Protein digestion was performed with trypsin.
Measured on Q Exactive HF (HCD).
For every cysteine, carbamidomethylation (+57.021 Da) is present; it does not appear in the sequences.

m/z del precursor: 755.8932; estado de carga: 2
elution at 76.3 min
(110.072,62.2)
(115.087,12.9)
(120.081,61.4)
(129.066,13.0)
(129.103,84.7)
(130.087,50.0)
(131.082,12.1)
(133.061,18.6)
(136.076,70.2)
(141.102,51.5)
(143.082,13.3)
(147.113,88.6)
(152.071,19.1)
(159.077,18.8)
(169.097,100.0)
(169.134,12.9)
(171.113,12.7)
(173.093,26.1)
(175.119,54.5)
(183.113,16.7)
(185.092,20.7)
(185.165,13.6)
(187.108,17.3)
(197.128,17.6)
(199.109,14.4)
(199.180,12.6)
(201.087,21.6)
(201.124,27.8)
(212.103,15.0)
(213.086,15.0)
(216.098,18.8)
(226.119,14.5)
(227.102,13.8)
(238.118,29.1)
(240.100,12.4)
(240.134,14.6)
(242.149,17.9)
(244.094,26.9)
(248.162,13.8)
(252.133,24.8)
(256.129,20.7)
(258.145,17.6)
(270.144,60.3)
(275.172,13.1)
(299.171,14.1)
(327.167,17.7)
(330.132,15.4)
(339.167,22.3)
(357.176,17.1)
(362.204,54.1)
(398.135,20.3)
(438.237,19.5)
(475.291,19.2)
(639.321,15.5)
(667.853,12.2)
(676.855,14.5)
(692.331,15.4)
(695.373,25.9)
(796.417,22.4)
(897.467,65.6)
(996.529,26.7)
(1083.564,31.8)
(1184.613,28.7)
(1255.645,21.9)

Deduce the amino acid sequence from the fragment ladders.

For precursor m/z 755.8932 and charge 2+: neutral mass 1509.772 Da.

y ions read from the C-terminal end; the starting point is water plus a proton (19.018):
y1 147.113: +128.095 = K
y2 275.172: +128.059 = Q
y3 362.204: +87.032 = S
y4 475.291: +113.087 = L/I
y6 695.373: +220.082 = possibly G + Y
y7 796.417: +101.044 = T
y8 897.467: +101.050 = T
y9 996.529: +99.062 = V
y10 1083.564: +87.035 = S
y11 1184.613: +101.049 = T
y12 1255.645: +71.032 = A
Whole peptide (MH+) minus the last y ion: 255.13 = an open gap

Beginning at a proton (1.007), read the b ions from the N-terminus:
b2 159.077: +158.070 = possibly A + S, or G + T
b3 256.129: +97.052 = P
b4 327.167: +71.038 = A

So far the sequence reads (158.070 Da)PATSVTT(220.082 Da)LSQK, with masses in place of the unread parts. Leu and Ile weigh the same, so both are written L.

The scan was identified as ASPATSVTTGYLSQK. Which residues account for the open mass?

AS weighs 158.069, for the gap of 158.070.
GY weighs 220.085, for the gap of 220.082.
Total: 1509.767 Da calculated, 1509.772 Da from the precursor.

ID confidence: confident
Annotated peaks: 147.113 y1; 275.172 y2; 362.204 y3; 475.291 y4; 695.373 y6; 796.417 y7; 897.467 y8; 996.529 y9; 1083.564 y10; 1184.613 y11; 1255.645 y12; 676.855 y13 2+; 159.077 b2; 256.129 b3; 327.167 b4; 129.103 y1-H2O; 130.087 y1-NH3; 258.145 y2-NH3; 667.853 y13-H2O 2+; 238.118 b3-H2O; 131.082 a2; 299.171 a4; 252.133 internal PAT-H2O; 270.144 internal PAT; 357.176 internal SPAT; 136.076 immonium Y